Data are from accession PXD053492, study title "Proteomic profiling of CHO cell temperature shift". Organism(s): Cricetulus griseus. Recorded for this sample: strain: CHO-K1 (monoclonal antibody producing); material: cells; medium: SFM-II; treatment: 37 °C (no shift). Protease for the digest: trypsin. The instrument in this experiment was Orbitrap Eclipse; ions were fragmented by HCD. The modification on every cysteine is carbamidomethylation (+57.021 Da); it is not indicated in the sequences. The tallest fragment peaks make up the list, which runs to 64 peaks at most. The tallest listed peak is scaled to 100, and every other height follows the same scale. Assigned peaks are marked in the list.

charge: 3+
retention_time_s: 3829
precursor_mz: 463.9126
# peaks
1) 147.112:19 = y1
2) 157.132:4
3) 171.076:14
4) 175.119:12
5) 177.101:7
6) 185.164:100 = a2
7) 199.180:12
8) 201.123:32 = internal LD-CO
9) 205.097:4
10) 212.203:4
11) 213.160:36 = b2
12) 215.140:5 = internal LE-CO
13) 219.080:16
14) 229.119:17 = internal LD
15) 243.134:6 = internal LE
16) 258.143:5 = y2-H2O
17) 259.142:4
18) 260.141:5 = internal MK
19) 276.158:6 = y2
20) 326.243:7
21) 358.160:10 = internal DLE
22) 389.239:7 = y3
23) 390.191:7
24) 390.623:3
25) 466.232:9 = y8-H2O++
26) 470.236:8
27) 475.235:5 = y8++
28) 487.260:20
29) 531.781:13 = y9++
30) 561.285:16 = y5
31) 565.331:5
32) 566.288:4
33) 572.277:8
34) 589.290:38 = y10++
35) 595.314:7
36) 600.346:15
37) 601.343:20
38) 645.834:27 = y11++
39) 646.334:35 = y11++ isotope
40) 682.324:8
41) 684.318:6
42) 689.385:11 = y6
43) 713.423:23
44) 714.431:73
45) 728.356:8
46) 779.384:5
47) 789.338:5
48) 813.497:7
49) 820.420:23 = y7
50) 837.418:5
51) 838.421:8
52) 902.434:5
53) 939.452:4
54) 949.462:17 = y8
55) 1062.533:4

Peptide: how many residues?
It contains 12 residues.

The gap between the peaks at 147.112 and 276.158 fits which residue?
Between the peaks lies a gap of 129.046, matching glutamate (E), for which the residue mass is 129.043.

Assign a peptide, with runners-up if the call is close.
VLDLEMKGDIEK (near certain)